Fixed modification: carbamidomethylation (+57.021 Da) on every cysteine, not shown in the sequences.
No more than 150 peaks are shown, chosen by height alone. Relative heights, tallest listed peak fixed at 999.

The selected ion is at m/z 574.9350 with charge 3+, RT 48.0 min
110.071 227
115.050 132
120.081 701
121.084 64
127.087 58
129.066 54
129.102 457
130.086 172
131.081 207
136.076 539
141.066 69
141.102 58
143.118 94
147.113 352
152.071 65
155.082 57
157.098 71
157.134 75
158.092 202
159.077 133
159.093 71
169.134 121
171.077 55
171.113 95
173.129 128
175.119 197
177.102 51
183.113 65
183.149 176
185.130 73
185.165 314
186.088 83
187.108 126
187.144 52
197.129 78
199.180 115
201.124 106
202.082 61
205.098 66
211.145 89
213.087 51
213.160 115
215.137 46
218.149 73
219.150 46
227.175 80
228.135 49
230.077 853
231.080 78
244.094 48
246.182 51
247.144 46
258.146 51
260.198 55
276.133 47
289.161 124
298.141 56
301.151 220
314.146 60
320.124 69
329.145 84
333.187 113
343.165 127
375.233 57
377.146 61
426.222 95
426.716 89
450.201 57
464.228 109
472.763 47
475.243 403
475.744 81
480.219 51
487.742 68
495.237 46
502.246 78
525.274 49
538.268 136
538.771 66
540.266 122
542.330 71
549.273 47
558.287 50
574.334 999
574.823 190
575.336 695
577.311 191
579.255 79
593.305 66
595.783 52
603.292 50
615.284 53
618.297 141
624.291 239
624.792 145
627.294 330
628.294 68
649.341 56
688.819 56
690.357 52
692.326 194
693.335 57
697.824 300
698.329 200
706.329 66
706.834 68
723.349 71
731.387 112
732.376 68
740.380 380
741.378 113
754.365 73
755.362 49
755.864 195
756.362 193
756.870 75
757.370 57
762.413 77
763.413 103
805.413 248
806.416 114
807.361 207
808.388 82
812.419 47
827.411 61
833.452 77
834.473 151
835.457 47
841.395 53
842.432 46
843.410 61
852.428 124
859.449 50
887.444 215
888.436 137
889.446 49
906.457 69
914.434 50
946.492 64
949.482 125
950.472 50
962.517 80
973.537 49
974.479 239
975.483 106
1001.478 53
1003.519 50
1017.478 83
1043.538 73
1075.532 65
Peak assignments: 175.12 (y1 +R), 289.16 (y3 +GG), 426.22 (y4 +H), 540.27 (y5 +N), 627.29 (y6 +S), 740.38 (y7 +L), 887.44 (y8 +F), 974.48 (y9 +S), 487.74 (y9²⁺), 1075.53 (y10 +T), 538.27 (y10²⁺), 595.78 (y11²⁺ +D), 624.29 (y12²⁺ +G), 697.82 (y13²⁺ +F), 115.05 (b2 +GG), 230.08 (b3 +D), 329.15 (b4 +V), 158.09 (y1-NH3), 205.10 (y4-NH3²⁺), 723.35 (y7-NH3), 615.28 (y12-H2O²⁺), 688.82 (y13-H2O²⁺), 202.08 (a3), 301.15 (a4), 320.12 (FGD internal), 110.07 (imm H), 120.08 (imm F), 121.08 (imm F isotope), 231.08 (b3 isotope), 538.77 (y10²⁺ isotope), 624.79 (y12²⁺ isotope), 628.29 (y6 isotope), 698.33 (y13²⁺ isotope), 741.38 (y7 isotope), 975.48 (y9 isotope)
Putative peptide: GGDVFGDTSFLSNHGGR 90%
PTMs: none
Chemical formula: C73H107N23O26
Theoretical neutral mass: 1721.7758 Da
Error: +4.3 ppm
Intensity explained: 32%
Protein: Cdc42 effector protein 1 (Cdc42ep1, Q91W92)
Protein positions: 54-70
Protein's organism: Mus musculus
Residues the ladder does not order: none

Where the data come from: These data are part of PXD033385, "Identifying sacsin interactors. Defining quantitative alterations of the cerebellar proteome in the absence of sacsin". Species in the dataset: Homo sapiens and Mus musculus. Conditions of this sample: strain: C57BL/6; material: cerebellum; genotype: Sacs knockout; extract: whole tissue lysate (8 M urea); method: Orbitrap Exploris 480. The proteins had been digested by trypsin. Spectra were acquired by HCD fragmentation.